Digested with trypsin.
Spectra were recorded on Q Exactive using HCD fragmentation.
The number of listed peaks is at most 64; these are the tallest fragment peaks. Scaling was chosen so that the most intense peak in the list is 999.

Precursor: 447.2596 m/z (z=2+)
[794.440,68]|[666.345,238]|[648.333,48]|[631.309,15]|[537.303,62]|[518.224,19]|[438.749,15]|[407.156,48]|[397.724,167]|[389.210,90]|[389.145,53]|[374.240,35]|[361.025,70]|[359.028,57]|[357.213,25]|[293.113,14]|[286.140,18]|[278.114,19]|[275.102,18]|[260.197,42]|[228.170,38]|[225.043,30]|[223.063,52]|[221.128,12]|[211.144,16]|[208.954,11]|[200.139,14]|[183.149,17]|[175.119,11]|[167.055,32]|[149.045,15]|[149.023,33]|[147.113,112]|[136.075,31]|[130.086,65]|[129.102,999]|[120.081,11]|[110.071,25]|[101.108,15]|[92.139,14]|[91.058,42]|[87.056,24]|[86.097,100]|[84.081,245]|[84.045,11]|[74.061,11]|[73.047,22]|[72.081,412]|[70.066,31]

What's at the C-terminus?
K, lysine.

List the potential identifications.
1. VKEYNLK (prob. 0.99)

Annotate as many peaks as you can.
129.10 is y1-H2O, 72.08 is immonium V, 84.08 is immonium K-NH3, 666.35 is y5, 397.72 is y6++, 147.11 is y1, 86.10 is immonium L/I, 389.21 is y6-NH3++, 794.44 is y6, 130.09 is y1-NH3, 537.30 is y4, 389.15 is internal EYN-H2O, 648.33 is y5-H2O, 407.16 is internal EYN, 260.20 is y2, 228.17 is b2, 374.24 is y3, 136.08 is immonium Y, 357.21 is b3, 87.06 is immonium N, 278.11 is internal YN, 275.10 is internal EY-H2O, 211.14 is b2-NH3, 438.75 is parent-NH3++, 101.11 is immonium K, 293.11 is internal EY, 84.05 is immonium E-H2O

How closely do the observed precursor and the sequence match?
The calculated value is m/z 447.2582, and the resulting error is +3.2 ppm.

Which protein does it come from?
Isocitrate dehydrogenase [NADP] (icd, L7VQD5, Thermoclostridium stercorarium), residues 83 to 89.

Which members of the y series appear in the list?
y1, y2, y3, y4, y5 and y6.

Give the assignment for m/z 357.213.
m/z 357.213 is identified as b3, representing the first 3 residues (VKE), charge 1+.